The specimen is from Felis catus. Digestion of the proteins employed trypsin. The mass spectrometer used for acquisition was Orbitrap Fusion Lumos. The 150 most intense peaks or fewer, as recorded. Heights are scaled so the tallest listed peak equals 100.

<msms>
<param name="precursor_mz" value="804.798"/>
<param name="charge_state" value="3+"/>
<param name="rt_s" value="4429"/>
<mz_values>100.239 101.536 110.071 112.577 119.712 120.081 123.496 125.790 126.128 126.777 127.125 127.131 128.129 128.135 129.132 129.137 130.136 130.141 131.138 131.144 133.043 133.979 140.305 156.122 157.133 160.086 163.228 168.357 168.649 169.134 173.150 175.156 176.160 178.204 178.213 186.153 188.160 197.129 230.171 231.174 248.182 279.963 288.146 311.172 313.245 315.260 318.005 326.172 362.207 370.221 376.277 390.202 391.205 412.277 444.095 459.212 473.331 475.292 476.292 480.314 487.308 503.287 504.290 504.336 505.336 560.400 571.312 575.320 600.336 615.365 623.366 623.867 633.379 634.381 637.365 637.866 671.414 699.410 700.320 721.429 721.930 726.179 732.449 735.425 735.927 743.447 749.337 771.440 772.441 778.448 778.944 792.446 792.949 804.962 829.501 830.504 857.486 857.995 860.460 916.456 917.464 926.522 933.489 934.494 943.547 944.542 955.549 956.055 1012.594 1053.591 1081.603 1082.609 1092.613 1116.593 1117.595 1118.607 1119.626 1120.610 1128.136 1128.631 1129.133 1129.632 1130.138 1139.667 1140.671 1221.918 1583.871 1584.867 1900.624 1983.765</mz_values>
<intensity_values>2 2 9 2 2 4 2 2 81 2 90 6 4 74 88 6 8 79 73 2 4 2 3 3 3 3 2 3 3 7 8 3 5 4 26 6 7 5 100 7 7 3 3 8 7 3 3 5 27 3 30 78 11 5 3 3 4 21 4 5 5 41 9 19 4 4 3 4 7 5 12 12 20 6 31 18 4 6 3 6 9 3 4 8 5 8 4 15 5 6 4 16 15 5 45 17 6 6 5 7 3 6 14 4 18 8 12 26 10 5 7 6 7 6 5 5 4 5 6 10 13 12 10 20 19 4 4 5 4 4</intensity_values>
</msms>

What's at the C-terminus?
K, lysine.

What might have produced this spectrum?
- (tmt)-C(cam)LPVC(cam)GK(tmt)PVNPVEQK(tmt) | near certain

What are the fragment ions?
y1+ at 376.277, y2+ at 504.336, y3+ at 633.379, y4+ at 732.449, y5+ at 829.501, y6+ at 943.547, y8+ at 1139.667, y11++ at 857.486, y13++ at 955.549, b1+ at 390.202, b2+ at 503.287, b3+ at 600.336, b4+ at 699.410, b6+ at 916.456, b7++ at 637.365, b9++ at 735.425, b10++ at 792.446, y2-NH3+ at 487.308, y3-H2O+ at 615.365, y6-NH3+ at 926.522, a1+ at 362.207, a2+ at 475.292, a4+ at 671.414, internal PV-CO at 169.134, internal PV at 197.129, internal PVN at 311.172, internal PVE at 326.172, internal C(cam)GK(tmt) at 575.320, internal PVC(cam)GK(tmt) at 771.440, imm C(cam) at 133.043, tag ion at 230.171, tag reporter at 126.128, tag reporter at 127.125, tag reporter at 127.131, tag reporter at 128.129, tag reporter at 128.135, tag reporter at 129.132, tag reporter at 129.137, tag reporter at 130.136, tag reporter at 130.141, tag reporter at 131.138, tag reporter at 131.144, tag ion isotope at 231.174, b1+ isotope at 391.205, a2+ isotope at 476.292, b2+ isotope at 504.290, y2+ isotope at 505.336, y3+ isotope at 634.381, b7++ isotope at 637.866, b9++ isotope at 735.927, internal PVC(cam)GK(tmt) isotope at 772.441, b10++ isotope at 792.949, y5+ isotope at 830.504, y11++ isotope at 857.995, b6+ isotope at 917.464, y6+ isotope at 944.542, y13++ isotope at 956.055, y8+ isotope at 1140.671

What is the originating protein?
complement subcomponent C1r (C1R, A0ABI7YST5), residues 493 to 507.

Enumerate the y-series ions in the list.
y1, y2, y3, y4, y5, y6, y8, y11 and y13.

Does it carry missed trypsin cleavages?
There are none.

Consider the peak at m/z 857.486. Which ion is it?
Peak m/z 857.486 -> y11++: the last 11 residues (CGKPVNPVEQK), charge 2+.